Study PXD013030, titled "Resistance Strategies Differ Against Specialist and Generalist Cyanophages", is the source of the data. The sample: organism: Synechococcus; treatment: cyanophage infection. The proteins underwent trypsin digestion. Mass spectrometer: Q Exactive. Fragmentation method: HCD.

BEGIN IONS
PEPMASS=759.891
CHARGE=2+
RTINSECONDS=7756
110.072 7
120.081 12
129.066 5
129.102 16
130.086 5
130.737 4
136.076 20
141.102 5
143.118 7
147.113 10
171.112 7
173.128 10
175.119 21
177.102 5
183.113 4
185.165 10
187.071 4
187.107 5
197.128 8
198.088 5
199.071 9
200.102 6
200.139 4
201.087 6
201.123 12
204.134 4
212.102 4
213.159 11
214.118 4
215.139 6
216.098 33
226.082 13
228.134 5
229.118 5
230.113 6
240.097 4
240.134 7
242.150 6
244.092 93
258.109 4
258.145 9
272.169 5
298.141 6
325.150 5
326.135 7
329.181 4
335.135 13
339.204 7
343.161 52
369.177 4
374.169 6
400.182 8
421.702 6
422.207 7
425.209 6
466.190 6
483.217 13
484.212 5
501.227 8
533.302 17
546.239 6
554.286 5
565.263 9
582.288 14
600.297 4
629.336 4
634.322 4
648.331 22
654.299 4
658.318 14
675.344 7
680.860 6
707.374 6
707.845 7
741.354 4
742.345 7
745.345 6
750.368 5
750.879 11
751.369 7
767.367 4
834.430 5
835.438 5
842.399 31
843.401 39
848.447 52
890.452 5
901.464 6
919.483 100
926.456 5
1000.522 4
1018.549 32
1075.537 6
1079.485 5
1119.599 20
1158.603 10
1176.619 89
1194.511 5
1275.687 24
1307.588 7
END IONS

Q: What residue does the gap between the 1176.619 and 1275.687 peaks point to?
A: The step is 99.068; valine (V) has residue mass 99.068 and matches it.

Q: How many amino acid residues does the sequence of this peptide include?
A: It has 15 residues.

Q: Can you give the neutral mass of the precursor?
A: 1517.767 Da [(m/z − 1.00728) × 2].

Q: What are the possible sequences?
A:
- NEVGTVASIDTSGIR [99%]

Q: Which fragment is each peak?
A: internal VA-CO (143.118); internal VA (171.112); internal TV-CO (173.128); y1 (175.119); internal TV-H2O (183.113); internal TV (201.123); a2 (216.098); b2-H2O (226.082); internal EV (229.118); internal VGT-H2O (240.134); b2 (244.092); internal VGT (258.145); b3-H2O (325.150); b3-NH3 (326.135); internal GTVA (329.181); b3 (343.161); b4 (400.182); b5-H2O (483.217); b5 (501.227); y5 (533.302); b6-H2O (582.288); b6 (600.297); y13-H2O^2+ (629.336); y6 (648.331); precursor-H2O^2+ (750.879); y8 (848.447); y9-H2O (901.464); y9 (919.483); y10 (1018.549); y11 (1119.599); y12-H2O (1158.603); y12 (1176.619); y13 (1275.687)

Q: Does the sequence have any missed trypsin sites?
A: Zero missed sites.

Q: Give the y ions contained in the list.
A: y1, y5, y6, y8, y9, y10, y11, y12 and y13.

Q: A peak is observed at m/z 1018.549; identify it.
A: You are looking at y10 at m/z 1018.549, which corresponds to the last 10 residues (VASIDTSGIR), charge 1+.